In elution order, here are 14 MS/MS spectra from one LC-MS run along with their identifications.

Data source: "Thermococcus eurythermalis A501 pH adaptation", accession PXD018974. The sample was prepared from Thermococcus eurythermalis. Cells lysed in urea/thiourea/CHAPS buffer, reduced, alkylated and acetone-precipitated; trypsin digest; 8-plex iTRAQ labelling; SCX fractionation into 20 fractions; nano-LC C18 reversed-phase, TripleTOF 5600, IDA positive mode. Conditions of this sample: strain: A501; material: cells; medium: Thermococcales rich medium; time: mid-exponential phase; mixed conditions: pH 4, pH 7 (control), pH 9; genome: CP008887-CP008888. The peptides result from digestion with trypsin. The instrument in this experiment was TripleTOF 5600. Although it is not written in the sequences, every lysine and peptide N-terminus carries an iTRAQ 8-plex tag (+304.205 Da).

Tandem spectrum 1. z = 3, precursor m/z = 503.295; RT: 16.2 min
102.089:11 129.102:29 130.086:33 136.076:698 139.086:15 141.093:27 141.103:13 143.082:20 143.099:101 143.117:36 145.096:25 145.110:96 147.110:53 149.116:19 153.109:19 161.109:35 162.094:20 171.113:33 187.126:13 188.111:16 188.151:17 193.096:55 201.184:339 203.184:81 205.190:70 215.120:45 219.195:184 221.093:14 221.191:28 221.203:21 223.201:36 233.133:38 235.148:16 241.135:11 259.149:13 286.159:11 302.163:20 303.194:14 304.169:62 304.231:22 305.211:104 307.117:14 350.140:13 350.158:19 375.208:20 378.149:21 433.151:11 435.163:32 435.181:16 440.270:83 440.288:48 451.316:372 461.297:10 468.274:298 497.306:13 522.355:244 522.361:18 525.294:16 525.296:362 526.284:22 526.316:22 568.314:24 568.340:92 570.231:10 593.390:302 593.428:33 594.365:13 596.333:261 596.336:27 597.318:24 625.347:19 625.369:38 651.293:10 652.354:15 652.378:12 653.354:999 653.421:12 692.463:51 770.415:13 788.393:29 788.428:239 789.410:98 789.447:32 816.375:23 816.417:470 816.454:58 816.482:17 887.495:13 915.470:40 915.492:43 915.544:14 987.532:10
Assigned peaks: 451.32 y1 +K; 522.36 y2 +A; 593.39 y3 +A; 692.46 y4 +V; 468.27 b1 +Y; 525.30 b2 +G; 596.33 b3 +A; 653.35 b4 +G; 816.42 b5 +Y; 915.49 b6 +V; 568.34 a3; 625.37 a4; 788.43 a5; 887.50 a6; 143.08 internal AA; 143.12 internal VA-CO; 171.11 internal VA; 193.10 internal GY-CO; 221.09 internal GY; 136.08 immonium Y; 305.21 whole tag
Possible peptides:
#1 YGAGYVAAK	very high

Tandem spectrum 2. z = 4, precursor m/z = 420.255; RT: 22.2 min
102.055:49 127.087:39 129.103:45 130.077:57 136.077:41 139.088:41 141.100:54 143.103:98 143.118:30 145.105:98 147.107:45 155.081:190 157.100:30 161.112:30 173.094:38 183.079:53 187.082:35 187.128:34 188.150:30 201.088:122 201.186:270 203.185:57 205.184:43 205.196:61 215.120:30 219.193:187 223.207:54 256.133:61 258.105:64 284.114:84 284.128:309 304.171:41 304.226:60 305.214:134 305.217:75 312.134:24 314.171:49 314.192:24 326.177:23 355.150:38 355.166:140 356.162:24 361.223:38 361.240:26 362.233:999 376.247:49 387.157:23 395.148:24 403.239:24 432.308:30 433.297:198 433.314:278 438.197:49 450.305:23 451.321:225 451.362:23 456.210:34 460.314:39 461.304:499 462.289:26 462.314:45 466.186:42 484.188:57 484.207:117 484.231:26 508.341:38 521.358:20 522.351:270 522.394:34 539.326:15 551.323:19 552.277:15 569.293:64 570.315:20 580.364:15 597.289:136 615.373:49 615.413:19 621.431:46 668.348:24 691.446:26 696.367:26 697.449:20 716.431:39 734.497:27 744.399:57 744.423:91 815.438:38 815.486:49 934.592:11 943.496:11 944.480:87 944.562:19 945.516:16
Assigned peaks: 451.32 y1 +K; 522.35 y2 +A; 621.43 y3 +V; 734.50 y4 +L; 934.59 y6 +AE; 362.23 b1 +G; 461.30 b2 +V; 615.37 b4 +PG; 744.42 b5 +E; 815.44 b6 +A; 944.48 b7 +E; 433.31 a2; 716.43 a5; 258.11 internal GEA; 314.17 internal AEL; 355.17 internal PGEA; 484.21 internal PGEAE; 597.29 internal PGEAEL; 102.06 immonium E; 305.21 whole tag; 462.31 b2 isotope
Possible peptides:
#1 GVPGEAELVAK	very high

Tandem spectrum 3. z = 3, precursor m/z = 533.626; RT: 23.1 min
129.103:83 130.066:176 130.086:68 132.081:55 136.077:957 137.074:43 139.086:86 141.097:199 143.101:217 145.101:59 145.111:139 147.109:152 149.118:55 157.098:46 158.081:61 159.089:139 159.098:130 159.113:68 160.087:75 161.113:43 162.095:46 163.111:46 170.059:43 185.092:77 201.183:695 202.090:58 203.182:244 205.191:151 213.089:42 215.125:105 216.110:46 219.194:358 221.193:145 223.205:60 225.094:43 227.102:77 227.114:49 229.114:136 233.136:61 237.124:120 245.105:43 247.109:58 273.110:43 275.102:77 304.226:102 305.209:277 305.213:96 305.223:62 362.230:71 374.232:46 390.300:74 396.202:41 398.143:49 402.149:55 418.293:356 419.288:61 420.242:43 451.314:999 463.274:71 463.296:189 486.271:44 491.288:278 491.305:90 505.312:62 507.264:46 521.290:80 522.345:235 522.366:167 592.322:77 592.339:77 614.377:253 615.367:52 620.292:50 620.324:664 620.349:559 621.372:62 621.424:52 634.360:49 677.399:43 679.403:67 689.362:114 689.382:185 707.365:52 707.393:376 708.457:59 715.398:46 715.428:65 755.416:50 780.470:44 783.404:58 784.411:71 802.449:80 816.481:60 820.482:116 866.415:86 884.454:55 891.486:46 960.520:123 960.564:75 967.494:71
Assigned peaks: 451.31 y1 +K; 614.38 y2 +Y; 715.43 y3 +T; 816.48 y4 +T; 491.29 b1 +W; 620.32 b2 +E; 783.40 b3 +Y; 884.45 b4 +T; 866.42 b4-H2O; 967.49 b5-H2O; 463.30 a1; 592.34 a2; 755.42 a3; 136.08 immonium Y; 159.09 immonium W; 305.21 whole tag
Possible peptides:
#1 WEYTTYK	very high

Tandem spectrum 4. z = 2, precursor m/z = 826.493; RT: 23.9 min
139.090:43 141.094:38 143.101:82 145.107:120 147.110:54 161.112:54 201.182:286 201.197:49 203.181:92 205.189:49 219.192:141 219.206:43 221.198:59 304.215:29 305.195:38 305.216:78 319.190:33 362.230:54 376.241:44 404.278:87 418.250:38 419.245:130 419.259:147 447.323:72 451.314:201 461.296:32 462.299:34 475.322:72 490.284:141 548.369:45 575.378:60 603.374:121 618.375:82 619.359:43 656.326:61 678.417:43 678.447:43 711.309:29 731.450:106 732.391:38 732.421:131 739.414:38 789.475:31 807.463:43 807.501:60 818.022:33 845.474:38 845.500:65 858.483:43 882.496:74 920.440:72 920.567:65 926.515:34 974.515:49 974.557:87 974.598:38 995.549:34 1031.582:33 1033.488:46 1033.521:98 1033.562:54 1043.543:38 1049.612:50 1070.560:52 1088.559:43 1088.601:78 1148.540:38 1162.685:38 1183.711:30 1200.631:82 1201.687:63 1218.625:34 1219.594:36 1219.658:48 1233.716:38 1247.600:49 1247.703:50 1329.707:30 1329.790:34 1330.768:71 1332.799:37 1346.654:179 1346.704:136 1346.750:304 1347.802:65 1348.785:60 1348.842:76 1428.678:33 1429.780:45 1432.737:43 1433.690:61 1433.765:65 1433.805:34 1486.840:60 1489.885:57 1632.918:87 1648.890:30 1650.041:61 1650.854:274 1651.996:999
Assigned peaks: 451.31 y1 +K; 678.45 y4 +GGL; 807.50 y5 +E; 920.57 y6 +L; 1049.61 y7 +E; 1162.69 y8 +L; 1233.72 y9 +A; 419.26 b1 +N; 490.28 b2 +A; 603.37 b3 +L; 732.42 b4 +E; 845.50 b5 +L; 974.56 b6 +E; 1031.58 b7 +G; 1088.60 b8 +G; 1201.69 b9 +L; 789.48 y5-H2O; 1070.56 b8-H2O; 462.30 a2; 575.38 a3; 1652.00 precursor; 305.22 whole tag
Possible peptides:
#1 NALELEGGLK	very high

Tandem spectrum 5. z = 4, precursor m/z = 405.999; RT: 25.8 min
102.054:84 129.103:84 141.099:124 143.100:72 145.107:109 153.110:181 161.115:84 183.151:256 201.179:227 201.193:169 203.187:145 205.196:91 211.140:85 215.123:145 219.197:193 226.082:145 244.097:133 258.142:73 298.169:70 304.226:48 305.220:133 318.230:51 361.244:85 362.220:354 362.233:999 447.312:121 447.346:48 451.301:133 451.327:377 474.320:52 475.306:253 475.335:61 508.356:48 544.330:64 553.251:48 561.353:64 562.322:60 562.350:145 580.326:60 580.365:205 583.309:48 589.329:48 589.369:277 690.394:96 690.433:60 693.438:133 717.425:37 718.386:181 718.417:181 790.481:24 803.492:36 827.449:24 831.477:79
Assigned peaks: 451.33 y1 +K; 580.37 y2 +E; 693.44 y3 +L; 790.48 y4 +P; 362.23 b1 +G; 475.31 b2 +I; 589.37 b3 +N; 718.42 b4 +E; 831.48 b5 +L; 562.35 y2-H2O; 447.31 a2; 561.35 a3; 803.49 a5; 183.15 internal LP-CO; 211.14 internal LP; 226.08 internal NE-H2O; 244.10 internal NE; 102.05 immonium E
Possible peptides:
#1 GINELPLEK	very high

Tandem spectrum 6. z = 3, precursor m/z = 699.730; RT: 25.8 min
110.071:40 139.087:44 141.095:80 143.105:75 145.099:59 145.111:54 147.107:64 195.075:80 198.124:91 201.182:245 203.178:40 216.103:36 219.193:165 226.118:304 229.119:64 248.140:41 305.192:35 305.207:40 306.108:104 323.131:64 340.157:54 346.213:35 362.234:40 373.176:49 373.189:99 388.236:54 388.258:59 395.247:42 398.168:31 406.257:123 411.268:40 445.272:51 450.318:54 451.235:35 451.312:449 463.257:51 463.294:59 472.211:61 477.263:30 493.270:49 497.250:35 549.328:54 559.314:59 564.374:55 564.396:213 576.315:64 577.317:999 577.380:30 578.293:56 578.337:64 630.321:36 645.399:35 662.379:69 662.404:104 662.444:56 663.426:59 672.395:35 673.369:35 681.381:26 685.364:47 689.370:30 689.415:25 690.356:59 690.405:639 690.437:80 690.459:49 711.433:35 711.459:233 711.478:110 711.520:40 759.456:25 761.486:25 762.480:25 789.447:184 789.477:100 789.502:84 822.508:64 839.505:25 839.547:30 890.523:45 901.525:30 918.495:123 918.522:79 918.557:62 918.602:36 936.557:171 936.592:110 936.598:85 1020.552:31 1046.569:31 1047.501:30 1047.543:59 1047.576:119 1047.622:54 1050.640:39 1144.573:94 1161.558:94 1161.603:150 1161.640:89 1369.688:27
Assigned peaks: 451.31 y1 +K; 564.40 y2 +I; 711.48 y3 +F; 839.55 y4 +Q; 936.59 y5 +P; 1050.64 y6 +N; 406.26 b1 +T; 463.29 b2 +G; 577.32 b3 +N; 690.41 b4 +I; 789.48 b5 +V; 918.52 b6 +E; 1047.58 b7 +E; 1161.60 b8 +N; 822.51 y4-NH3; 1161.64 y7-H2O; 445.27 b2-H2O; 559.31 b3-H2O; 672.40 b4-H2O; 673.37 b4-NH3; 901.53 b6-NH3; 1144.57 b8-NH3; 1369.69 b10-NH3; 549.33 a3; 761.49 a5; 890.52 a6; 198.12 internal PQ-CO; 226.12 internal PQ; 229.12 internal VE; 340.16 internal NPQ; 373.19 internal PQF; 472.21 internal VEEN
Possible peptides:
#1 TGNIVEENPQFIK	very high

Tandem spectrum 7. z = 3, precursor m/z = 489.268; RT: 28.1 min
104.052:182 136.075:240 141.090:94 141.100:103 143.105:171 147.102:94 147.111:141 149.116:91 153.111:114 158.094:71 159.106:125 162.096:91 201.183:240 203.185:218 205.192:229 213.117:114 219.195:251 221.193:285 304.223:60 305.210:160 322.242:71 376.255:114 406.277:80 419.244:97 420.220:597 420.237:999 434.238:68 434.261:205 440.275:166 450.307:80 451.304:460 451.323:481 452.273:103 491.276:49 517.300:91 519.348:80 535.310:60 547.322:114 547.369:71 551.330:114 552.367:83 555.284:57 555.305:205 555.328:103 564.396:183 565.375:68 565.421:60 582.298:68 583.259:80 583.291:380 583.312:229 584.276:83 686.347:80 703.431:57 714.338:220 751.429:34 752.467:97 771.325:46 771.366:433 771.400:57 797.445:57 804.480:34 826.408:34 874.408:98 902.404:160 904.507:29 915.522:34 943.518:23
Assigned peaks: 451.32 y1 +K; 564.40 y2 +L; 752.47 y4 +GM; 420.24 b1 +D; 583.31 b2 +Y; 714.34 b3 +M; 771.37 b4 +G; 902.40 b5 +M; 547.37 y2-NH3; 555.31 a2; 686.35 a3; 874.41 a5; 104.05 immonium M; 136.08 immonium Y; 305.21 whole tag
Possible peptides:
#1 DYMGMLK	very high

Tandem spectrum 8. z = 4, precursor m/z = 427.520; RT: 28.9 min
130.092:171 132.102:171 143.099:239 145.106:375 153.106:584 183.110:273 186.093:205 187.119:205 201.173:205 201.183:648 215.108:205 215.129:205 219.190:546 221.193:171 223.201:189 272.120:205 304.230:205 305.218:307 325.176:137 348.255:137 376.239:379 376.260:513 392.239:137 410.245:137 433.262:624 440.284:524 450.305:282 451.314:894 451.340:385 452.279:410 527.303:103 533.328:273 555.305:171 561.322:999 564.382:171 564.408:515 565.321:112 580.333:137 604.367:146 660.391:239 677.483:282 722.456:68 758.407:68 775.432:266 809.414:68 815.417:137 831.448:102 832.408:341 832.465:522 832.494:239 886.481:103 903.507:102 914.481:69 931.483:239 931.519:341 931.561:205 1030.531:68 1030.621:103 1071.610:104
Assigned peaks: 451.31 y1 +K; 564.41 y2 +L; 677.48 y3 +L; 376.26 b1 +A; 433.26 b2 +G; 561.32 b3 +Q; 660.39 b4 +V; 775.43 b5 +D; 832.47 b6 +G; 931.52 b7 +V; 1030.62 b8 +V; 758.41 b5-NH3; 815.42 b6-NH3; 914.48 b7-NH3; 348.26 a1; 533.33 a3; 272.12 internal VDG; 305.22 whole tag
Possible peptides:
#1 AGQVDGVVLLK	very high

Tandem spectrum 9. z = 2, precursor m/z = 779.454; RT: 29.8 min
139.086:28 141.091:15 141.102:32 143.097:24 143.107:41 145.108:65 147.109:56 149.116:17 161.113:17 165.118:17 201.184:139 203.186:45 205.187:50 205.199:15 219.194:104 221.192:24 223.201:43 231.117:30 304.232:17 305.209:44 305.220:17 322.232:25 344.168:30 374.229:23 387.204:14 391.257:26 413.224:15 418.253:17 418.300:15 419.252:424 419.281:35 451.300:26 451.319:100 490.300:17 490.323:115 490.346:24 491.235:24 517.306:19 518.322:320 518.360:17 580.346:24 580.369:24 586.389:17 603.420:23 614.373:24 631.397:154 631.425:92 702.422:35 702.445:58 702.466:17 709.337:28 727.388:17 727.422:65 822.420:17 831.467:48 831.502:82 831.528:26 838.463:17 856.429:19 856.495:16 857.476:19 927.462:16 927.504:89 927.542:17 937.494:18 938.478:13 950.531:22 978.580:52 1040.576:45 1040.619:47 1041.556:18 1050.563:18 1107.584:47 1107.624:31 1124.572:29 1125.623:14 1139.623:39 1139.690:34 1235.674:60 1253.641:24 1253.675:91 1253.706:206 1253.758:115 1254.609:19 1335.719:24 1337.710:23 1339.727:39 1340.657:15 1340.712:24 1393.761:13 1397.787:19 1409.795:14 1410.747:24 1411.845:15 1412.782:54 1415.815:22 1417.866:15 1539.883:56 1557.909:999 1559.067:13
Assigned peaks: 451.32 y1 +K; 580.37 y2 +E; 727.42 y3 +F; 856.50 y4 +E; 927.50 y5 +A; 1040.58 y6 +I; 1139.69 y7 +V; 419.25 b1 +N; 518.32 b2 +V; 631.40 b3 +I; 702.45 b4 +A; 831.50 b5 +E; 978.58 b6 +F; 1107.58 b7 +E; 838.46 y4-H2O; 614.37 b3-NH3; 391.26 a1; 490.32 a2; 603.42 a3; 1557.91 precursor; 305.21 whole tag
Possible peptides:
#1 NVIAEFEK	very high

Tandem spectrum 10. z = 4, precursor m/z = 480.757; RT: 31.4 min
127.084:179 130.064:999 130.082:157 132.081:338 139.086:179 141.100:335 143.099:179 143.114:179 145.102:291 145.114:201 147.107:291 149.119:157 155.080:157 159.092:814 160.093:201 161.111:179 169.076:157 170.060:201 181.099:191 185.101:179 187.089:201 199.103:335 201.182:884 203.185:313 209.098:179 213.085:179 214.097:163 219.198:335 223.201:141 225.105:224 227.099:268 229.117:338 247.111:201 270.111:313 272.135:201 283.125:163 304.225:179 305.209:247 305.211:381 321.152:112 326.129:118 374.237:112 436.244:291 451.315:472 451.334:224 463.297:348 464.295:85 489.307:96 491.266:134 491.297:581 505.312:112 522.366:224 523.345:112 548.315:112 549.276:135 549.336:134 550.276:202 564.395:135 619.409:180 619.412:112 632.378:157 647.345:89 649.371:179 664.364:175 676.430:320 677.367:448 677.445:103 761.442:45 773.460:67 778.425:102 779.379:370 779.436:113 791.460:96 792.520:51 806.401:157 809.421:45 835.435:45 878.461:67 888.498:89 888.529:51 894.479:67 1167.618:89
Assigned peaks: 451.32 y1 +K; 522.37 y2 +A; 619.41 y3 +P; 676.43 y4 +G; 791.46 y5 +D; 888.50 y6 +P; 491.30 b1 +W; 677.37 b2 +W; 806.40 b3 +E; 505.31 y2-NH3; 773.46 y5-H2O; 436.24 y6-NH3++; 549.28 y8-NH3++; 463.30 a1; 649.37 a2; 778.43 a3; 270.11 internal PDG; 159.09 immonium W; 305.21 whole tag; 160.09 immonium W isotope; 464.30 a1 isotope; 677.45 y4 isotope
Possible peptides:
#1 WWEPEPDGPAK	very high

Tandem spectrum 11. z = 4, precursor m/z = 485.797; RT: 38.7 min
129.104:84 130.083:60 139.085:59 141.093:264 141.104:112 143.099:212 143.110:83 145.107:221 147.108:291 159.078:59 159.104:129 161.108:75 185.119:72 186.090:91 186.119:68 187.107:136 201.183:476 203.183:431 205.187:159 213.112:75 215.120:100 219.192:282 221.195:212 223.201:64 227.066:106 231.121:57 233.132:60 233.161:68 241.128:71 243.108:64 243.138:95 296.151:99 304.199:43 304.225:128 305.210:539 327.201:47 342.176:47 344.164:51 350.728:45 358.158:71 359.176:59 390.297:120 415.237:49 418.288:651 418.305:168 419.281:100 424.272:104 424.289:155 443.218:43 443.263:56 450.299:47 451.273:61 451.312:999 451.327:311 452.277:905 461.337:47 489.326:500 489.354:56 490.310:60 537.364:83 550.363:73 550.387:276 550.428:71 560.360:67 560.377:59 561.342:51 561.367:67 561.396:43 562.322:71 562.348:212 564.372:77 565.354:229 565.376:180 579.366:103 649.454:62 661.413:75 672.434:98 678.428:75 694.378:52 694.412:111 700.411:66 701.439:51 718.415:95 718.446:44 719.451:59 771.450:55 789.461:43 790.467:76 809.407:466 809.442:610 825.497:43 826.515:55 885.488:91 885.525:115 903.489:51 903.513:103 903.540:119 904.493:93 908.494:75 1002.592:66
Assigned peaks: 451.31 y1 +K; 579.37 y2 +Q; 678.43 y3 +V; 825.50 y4 +F; 418.31 b1 +I; 489.33 b2 +A; 560.38 b3 +A; 661.41 b4 +T; 718.45 b5 +G; 789.46 b6 +A; 903.51 b7 +N; 1002.59 b8 +V; 561.37 y2-H2O; 562.35 y2-NH3; 700.41 b5-H2O; 771.45 b6-H2O; 885.53 b7-H2O; 390.30 a1; 461.34 a2; 243.11 internal GAN; 327.20 internal NVL; 342.18 internal GANV; 305.21 whole tag
Possible peptides:
#1 IAATGANVLFVQK	very high

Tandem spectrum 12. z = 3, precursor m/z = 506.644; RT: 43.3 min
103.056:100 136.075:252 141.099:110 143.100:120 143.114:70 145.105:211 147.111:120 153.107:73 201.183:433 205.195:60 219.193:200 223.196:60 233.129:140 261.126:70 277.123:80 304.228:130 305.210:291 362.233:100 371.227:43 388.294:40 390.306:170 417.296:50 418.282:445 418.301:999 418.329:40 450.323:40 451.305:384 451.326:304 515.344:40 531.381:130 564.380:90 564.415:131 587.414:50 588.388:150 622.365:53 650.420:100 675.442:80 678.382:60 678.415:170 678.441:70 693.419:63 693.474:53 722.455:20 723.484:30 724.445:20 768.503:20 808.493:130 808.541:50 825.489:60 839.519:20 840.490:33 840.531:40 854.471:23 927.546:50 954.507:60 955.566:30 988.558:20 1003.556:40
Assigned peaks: 451.33 y1 +K; 564.42 y2 +L; 693.42 y3 +E; 840.53 y4 +F; 1003.56 y5 +Y; 418.30 b1 +L; 515.34 b2 +P; 678.42 b3 +Y; 825.49 b4 +F; 954.51 b5 +E; 675.44 y3-H2O; 390.31 a1; 650.42 a3; 136.08 immonium Y; 305.21 whole tag
Possible peptides:
#1 LPYFELK	very high

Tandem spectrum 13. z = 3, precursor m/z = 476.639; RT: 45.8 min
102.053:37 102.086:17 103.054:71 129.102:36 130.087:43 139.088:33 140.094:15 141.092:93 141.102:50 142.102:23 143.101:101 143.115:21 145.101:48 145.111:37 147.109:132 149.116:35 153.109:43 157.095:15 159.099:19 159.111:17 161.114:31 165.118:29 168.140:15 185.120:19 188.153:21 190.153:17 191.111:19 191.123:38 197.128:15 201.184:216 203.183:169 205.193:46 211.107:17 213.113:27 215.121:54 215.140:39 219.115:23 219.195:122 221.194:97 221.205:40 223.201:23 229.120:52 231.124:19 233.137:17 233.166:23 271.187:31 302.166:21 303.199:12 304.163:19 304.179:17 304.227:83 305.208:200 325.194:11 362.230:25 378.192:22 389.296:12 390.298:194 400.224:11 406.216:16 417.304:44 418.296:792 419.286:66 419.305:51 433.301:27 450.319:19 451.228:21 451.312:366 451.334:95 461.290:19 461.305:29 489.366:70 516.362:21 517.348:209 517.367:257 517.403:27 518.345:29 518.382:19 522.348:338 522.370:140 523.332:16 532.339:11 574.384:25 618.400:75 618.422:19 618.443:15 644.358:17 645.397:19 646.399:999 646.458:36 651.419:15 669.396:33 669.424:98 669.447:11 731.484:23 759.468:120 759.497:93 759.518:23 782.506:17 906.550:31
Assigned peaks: 451.31 y1 +K; 522.35 y2 +A; 669.42 y3 +F; 782.51 y4 +I; 418.30 b1 +I; 517.37 b2 +V; 646.40 b3 +E; 759.50 b4 +I; 906.55 b5 +F; 433.30 y1-H2O; 651.42 y3-H2O; 390.30 a1; 489.37 a2; 618.42 a3; 211.11 internal VE-H2O; 219.12 internal FA; 229.12 internal VE; 102.05 immonium E; 305.21 whole tag; 419.31 b1 isotope
Possible peptides:
#1 IVEIFAK	very high

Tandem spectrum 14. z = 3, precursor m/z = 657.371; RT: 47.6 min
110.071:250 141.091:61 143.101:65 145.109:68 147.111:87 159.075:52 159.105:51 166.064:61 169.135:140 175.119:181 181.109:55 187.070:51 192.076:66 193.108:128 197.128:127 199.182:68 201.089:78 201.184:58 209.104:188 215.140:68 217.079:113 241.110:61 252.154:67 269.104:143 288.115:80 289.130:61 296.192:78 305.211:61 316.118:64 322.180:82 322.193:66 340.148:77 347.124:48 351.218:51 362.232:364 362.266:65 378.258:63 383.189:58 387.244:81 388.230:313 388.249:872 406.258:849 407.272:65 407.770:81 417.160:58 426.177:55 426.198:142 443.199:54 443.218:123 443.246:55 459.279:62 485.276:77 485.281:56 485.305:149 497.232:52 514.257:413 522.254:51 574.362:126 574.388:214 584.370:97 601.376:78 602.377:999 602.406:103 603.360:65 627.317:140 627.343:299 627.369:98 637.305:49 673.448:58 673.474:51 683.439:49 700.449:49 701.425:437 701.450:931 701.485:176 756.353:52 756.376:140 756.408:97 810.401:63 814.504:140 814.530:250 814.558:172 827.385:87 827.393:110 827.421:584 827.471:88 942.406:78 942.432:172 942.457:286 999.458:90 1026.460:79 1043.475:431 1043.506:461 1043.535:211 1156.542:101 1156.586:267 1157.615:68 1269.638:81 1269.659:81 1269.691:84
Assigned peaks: 175.12 y1 +R; 443.22 y3 +HM; 514.26 y4 +A; 627.34 y5 +I; 756.38 y6 +E; 827.42 y7 +A; 942.46 y8 +D; 1043.51 y9 +T; 522.25 y9++; 1156.59 y10 +L; 1269.66 y11 +L; 406.26 b1 +T; 602.38 b3 +PV; 701.45 b4 +V; 814.53 b5 +L; 289.13 y2-NH3; 426.20 y3-NH3; 497.23 y4-NH3; 810.40 y7-NH3; 1026.46 y9-NH3; 485.31 b2-H2O; 584.37 b3-H2O; 683.44 b4-H2O; 378.26 a1; 574.39 a3; 673.45 a4; 159.08 internal DA-CO; 169.14 internal PV-CO; 181.11 internal AH-CO; 187.07 internal DA; 197.13 internal PV; 201.09 internal AE; 209.10 internal AH; 215.14 internal LT; 217.08 internal TD; 241.11 internal HM-CO; 269.10 internal HM; 288.12 internal TDA; 296.19 internal PVV; 316.12 internal DAE; 322.19 internal IAH; 340.15 internal AHM; 417.16 internal TDAE; 443.25 internal LLTD; 110.07 immonium H; 305.21 whole tag
Possible peptides:
#1 TPVVLLTDAEIAHMR	very high